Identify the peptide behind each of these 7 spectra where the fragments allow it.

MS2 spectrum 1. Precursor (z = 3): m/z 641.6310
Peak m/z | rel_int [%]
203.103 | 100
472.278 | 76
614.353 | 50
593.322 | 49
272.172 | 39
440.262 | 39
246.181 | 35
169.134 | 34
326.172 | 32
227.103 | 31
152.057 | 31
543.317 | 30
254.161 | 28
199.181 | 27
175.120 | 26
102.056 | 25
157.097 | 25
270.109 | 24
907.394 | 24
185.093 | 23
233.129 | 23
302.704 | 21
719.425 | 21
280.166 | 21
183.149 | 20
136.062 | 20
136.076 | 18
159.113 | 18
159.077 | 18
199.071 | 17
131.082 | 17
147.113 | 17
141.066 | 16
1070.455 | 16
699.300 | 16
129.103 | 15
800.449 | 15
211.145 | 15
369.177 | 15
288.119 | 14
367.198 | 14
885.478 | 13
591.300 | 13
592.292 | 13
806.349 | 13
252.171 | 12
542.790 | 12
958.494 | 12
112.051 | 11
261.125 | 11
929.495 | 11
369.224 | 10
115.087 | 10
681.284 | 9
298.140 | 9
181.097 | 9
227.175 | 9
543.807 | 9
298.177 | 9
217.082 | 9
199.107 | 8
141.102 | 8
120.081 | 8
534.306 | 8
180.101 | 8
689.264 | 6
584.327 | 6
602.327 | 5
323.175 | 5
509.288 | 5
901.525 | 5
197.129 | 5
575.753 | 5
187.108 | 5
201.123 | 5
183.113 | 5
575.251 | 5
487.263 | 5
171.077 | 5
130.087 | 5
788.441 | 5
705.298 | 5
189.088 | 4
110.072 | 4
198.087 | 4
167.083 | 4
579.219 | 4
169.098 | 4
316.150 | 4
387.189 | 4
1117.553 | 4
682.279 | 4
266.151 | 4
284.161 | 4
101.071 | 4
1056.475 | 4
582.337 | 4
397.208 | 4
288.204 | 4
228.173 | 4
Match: none found
Observed mass: 1921.871 Da

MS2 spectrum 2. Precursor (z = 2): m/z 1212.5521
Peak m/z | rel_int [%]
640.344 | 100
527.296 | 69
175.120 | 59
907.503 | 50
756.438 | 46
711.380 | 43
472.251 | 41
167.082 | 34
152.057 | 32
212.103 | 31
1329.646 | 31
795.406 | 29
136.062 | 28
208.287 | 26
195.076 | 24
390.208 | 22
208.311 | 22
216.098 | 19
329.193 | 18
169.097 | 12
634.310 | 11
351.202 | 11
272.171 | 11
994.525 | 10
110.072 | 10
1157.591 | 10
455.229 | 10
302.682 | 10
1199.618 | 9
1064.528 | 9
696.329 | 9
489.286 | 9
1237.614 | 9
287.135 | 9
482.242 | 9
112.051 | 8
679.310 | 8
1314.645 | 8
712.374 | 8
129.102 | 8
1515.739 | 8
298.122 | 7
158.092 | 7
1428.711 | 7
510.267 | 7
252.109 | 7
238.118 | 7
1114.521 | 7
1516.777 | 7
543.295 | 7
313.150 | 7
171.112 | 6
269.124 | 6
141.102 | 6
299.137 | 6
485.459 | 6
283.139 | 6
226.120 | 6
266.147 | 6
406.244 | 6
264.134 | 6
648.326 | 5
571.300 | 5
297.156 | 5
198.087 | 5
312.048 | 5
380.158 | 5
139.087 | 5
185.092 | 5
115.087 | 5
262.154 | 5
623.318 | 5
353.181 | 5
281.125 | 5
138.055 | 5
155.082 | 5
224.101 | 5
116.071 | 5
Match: no reliable match
Observed mass: 2423.090 Da

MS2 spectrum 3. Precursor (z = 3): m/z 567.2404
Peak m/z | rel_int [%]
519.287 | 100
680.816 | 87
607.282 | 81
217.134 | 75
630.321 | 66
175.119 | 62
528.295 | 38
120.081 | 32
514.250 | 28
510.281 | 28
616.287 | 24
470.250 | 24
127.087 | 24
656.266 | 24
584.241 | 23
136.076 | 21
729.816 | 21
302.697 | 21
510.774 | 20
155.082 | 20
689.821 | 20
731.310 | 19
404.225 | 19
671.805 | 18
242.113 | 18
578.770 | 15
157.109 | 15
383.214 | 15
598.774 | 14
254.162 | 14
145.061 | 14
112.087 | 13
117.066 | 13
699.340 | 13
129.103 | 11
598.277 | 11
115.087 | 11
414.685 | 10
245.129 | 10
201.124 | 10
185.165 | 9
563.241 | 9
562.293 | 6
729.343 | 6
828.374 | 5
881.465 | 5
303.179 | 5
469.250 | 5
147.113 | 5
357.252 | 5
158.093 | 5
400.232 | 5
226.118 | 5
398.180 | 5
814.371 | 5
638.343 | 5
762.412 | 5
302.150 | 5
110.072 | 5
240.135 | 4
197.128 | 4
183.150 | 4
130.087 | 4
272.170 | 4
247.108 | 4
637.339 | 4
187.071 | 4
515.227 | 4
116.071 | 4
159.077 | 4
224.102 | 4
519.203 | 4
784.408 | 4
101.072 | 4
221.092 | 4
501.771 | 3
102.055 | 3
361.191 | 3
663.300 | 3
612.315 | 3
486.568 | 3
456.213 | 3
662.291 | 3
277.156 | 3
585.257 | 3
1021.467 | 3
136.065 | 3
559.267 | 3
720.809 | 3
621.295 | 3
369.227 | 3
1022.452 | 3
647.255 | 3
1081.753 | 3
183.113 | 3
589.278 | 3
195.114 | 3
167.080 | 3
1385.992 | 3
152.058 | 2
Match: SGPFGEGRDS[Phospho]PETQR, 0.99
Modified residues: phosphorylation on S10
Precursor mass error: -0.3 ppm
Observed mass: 1698.699 Da
Fragment ions: 101.072 is immonium Q | 102.055 is immonium E | 112.087 is immonium R-NH3 | 117.066 is a2 | 120.081 is immonium F | 127.087 is int(GP-CO) | 145.061 is b2 | 155.082 is int(GP) | 157.109 is y1-H2O | 158.093 is y1-NH3 | 159.077 is int(GE-CO) | 175.119 is y1 | 187.071 is int(GE) | 217.134 is int(PF-CO) | 224.102 is b3-H2O | 242.113 is b3 | 245.129 is int(PF) | 302.150 is int(GPF) | 303.179 is y2 | 404.225 is y3 | 456.213 is int(PETQ) | 514.250 is y9-H3PO4++ | 563.241 is y9++ | 578.770 is y10-H3PO4++ | 607.282 is y11-H3PO4++ | 612.315 is y5-H2O | 630.321 is y5 | 647.255 is y11-H2O++ | 656.266 is y11++ | 680.816 is y12-H3PO4++ | 699.340 is y6-H3PO4 | 720.809 is y12-H2O++ | 729.343 is y13-H3PO4++ | 729.816 is y12++ | 814.371 is y7-H3PO4

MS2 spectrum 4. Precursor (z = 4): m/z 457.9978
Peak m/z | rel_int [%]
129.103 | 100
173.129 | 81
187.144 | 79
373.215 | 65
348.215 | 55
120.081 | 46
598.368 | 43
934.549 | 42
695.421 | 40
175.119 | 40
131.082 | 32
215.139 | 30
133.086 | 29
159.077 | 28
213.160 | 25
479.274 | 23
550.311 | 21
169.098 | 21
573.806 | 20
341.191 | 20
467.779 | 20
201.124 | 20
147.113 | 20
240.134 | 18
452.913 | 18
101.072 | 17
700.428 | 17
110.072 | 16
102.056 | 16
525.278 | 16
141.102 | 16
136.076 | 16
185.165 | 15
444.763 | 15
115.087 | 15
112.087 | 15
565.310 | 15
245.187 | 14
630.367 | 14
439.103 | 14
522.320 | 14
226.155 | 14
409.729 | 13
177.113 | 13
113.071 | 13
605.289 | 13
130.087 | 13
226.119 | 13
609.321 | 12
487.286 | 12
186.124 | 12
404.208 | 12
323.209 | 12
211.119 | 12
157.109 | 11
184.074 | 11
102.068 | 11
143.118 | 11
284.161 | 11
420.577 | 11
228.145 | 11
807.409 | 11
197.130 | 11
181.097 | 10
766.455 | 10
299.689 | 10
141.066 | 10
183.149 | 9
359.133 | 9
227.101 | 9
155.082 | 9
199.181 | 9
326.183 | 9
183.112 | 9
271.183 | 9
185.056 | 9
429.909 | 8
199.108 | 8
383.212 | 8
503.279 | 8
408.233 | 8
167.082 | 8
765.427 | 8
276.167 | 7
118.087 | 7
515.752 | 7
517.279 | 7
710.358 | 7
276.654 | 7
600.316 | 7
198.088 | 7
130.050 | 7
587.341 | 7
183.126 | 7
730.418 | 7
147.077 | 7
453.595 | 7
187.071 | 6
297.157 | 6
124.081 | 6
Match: ASITVT[Phospho]GGKPAAPPKPTR, 0.80; else ASIT[Phospho]VTGGKPAAPPKPTR, 0.15
Observed mass: 1827.962 Da
Fragment ions for the leading candidate: 112.087 is immonium R-NH3 | 131.082 is a2 | 141.066 is b2-H2O | 157.109 is y1-H2O | 159.077 is b2 | 175.119 is y1 | 240.134 is int(PAA) | 276.167 is y2 | 299.689 is y5++ | 323.209 is int(PPK) | 348.215 is y6++ | 467.779 is y9++ | 598.368 is y5 | 630.367 is y13-H3PO4++ | 695.421 is y6 | 730.418 is y15-H3PO4++ | 766.455 is y7 | 934.549 is y9

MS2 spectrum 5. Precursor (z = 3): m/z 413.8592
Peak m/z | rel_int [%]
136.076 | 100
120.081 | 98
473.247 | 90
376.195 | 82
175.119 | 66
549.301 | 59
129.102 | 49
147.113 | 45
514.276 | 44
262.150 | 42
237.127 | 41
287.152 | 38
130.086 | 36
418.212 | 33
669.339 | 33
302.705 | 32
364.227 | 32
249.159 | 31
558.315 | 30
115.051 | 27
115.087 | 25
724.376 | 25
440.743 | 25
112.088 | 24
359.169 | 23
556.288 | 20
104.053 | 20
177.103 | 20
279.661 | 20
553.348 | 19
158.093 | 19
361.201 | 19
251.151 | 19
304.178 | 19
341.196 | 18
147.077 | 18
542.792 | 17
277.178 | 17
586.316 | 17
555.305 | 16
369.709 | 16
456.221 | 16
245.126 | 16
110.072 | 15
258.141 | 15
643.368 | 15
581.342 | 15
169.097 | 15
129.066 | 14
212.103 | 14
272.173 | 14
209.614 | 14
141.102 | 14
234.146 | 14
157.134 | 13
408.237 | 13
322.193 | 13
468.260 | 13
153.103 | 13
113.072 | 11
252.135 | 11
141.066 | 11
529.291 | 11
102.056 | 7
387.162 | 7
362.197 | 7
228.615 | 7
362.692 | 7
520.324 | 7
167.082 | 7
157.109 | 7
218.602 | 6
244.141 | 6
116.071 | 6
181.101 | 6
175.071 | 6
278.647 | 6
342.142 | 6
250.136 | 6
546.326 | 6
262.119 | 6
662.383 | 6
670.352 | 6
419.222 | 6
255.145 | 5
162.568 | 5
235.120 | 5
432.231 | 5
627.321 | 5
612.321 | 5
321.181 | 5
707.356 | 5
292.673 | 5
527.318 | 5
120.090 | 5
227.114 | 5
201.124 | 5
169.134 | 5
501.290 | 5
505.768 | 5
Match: GGFRPAT[Phospho]PNSR, 0.99
Modified residues: phosphorylation on T7
Precursor mass error: +0.0 ppm
Observed mass: 1238.556 Da
Fragment ions: 112.088 is immonium R-NH3 | 115.051 is b2 | 120.081 is immonium F | 141.102 is int(PA-CO) | 157.109 is y1-H2O | 158.093 is y1-NH3 | 169.097 is int(PA) | 175.119 is y1 | 209.614 is b4++ | 212.103 is int(PN) | 228.615 is y4-NH3++ | 237.127 is y4++ | 244.141 is y2-H2O | 245.126 is y2-NH3 | 258.141 is b5++ | 262.119 is b3 | 262.150 is y2 | 278.647 is y5-H3PO4++ | 304.178 is int(FR) | 359.169 is y3-NH3 | 361.201 is int(GFR) | 362.692 is y7-H3PO4++ | 376.195 is y3 | 440.743 is y8-H3PO4++ | 456.221 is y4-NH3 | 473.247 is y4 | 514.276 is y9-H3PO4++ | 542.792 is y10-H3PO4++ | 556.288 is y5-H3PO4 | 558.315 is a6 | 586.316 is b6 | 627.321 is y6-H3PO4 | 724.376 is y7-H3PO4

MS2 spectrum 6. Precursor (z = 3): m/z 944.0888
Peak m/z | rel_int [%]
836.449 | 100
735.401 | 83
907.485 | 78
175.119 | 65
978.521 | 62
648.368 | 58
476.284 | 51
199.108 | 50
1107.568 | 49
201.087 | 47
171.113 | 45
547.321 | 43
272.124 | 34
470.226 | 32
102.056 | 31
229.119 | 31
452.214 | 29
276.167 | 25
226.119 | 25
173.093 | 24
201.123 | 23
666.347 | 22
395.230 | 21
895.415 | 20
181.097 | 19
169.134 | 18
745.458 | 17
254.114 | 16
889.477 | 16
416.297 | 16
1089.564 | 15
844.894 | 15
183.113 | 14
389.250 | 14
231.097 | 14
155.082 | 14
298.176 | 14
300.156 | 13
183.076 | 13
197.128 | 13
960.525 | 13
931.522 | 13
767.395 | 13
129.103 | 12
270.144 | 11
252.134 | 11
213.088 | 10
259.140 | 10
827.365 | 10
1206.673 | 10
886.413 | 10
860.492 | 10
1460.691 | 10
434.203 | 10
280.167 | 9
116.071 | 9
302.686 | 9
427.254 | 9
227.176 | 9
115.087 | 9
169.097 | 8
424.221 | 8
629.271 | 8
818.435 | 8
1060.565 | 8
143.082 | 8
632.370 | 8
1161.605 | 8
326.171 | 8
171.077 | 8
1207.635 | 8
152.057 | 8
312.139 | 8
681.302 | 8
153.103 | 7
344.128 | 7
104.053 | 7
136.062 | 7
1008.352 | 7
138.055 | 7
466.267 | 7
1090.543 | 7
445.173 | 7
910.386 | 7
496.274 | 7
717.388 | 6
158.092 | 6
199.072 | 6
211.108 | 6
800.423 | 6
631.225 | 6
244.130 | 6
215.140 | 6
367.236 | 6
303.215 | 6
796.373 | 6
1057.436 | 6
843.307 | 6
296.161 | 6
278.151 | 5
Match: EAAPTPVTSEDS[Phospho]ETEVEAATSTASLTR, 0.35; else EAAPTPVTS[Phospho]EDSETEVEAATSTASLTR, 0.30; else EAAPTPVTSEDSET[Phospho]EVEAATSTASLTR, 0.25
Observed mass: 2829.245 Da
Fragment ions for the leading candidate: 102.056 is a1 | 115.087 is int(AA-CO) | 143.082 is int(AA) | 158.092 is y1-NH3 | 169.097 is int(AP) | 169.134 is int(PV-CO) | 171.113 is int(PT-CO) | 173.093 is a2 | 175.119 is y1 | 181.097 is int(PT-H2O) | 183.076 is b2-H2O | 183.113 is int(VT-H2O) | 197.128 is int(PV) | 199.108 is int(PT) | 201.087 is b2 | 201.123 is int(VT) | 211.108 is int(EV-H2O) | 213.088 is int(ET-H2O) | 215.140 is int(LT) | 229.119 is int(EV) | 231.097 is int(ET) | 244.130 is a3 | 252.134 is int(APT-H2O) | 254.114 is b3-H2O | 259.140 is y2-NH3 | 270.144 is int(APT) | 272.124 is b3 | 276.167 is y2 | 278.151 is int(PTP-H2O) | 280.167 is int(TPV-H2O) | 296.161 is int(PTP) | 298.176 is int(TPV) | 300.156 is int(VEA) | 389.250 is y3 | 395.230 is int(PTPV) | 452.214 is b5-H2O | 470.226 is b5 | 476.284 is y4 | 496.274 is int(PTPVT) | 547.321 is y5 | 629.271 is int(PVTSED) | 648.368 is y6 | 666.347 is b7 | 717.388 is y7-H2O | 735.401 is y7 | 767.395 is b8 | 818.435 is y8-H2O | 836.449 is y8 | 889.477 is y9-H2O | 907.485 is y9 | 978.521 is y10 | 1089.564 is y11-H2O | 1090.543 is y11-NH3 | 1107.568 is y11

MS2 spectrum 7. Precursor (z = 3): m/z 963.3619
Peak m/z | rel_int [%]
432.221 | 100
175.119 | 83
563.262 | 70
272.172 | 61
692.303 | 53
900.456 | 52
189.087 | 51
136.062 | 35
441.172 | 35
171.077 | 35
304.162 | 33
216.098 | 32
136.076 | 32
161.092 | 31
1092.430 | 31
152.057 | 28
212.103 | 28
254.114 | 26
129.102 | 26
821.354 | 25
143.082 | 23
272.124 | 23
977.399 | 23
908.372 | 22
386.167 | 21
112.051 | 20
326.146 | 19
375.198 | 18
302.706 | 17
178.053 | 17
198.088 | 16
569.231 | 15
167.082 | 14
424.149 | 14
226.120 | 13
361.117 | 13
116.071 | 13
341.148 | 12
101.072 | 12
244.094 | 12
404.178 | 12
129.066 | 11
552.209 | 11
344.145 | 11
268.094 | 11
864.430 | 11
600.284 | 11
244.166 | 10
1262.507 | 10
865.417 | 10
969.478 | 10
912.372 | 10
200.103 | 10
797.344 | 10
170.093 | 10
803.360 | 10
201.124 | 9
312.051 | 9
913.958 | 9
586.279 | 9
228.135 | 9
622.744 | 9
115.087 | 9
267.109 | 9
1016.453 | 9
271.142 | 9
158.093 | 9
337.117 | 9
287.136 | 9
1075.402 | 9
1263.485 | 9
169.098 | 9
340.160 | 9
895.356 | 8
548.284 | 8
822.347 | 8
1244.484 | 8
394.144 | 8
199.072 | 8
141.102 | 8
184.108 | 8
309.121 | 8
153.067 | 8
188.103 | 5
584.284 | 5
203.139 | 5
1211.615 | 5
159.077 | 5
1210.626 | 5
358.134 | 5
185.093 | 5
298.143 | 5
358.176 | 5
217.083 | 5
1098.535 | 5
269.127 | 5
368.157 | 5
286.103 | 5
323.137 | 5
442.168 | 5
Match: unidentified
Observed mass: 2887.064 Da

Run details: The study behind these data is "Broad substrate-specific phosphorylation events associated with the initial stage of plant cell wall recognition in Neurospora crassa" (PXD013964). The sample material stems from Neurospora crassa. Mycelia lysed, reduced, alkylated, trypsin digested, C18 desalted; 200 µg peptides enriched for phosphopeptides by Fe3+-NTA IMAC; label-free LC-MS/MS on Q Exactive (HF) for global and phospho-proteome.